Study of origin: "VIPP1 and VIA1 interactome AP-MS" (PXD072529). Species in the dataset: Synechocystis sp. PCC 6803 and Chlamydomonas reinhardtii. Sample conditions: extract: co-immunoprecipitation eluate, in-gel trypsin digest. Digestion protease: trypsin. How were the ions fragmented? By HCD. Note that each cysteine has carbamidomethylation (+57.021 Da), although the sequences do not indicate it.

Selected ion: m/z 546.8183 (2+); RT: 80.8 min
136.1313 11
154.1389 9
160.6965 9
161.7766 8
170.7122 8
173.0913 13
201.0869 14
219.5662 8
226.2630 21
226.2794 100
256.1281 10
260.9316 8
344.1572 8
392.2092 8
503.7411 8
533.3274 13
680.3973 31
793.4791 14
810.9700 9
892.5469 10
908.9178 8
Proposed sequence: EAVIFSSVLK, 90%
Modifications: none; Formula: C51H85N11O15; Error: -0.6 ppm; Share of listed intensity explained: 29%; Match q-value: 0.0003; From protein: Bystin (CHLRE_01g063267v5, A0A2K3E8G9); Location: 348-357; Organism: Chlamydomonas reinhardtii; Measured neutral mass: 1091.622 Da; Residues whose order the peaks leave open: E1-A2, S6-K10
Ions assigned: 173.0913 (a2+); 201.0869 (b2+); 533.3274 (y5+); 680.3973 (y6+); 793.4791 (y7+); 892.5469 (y8+)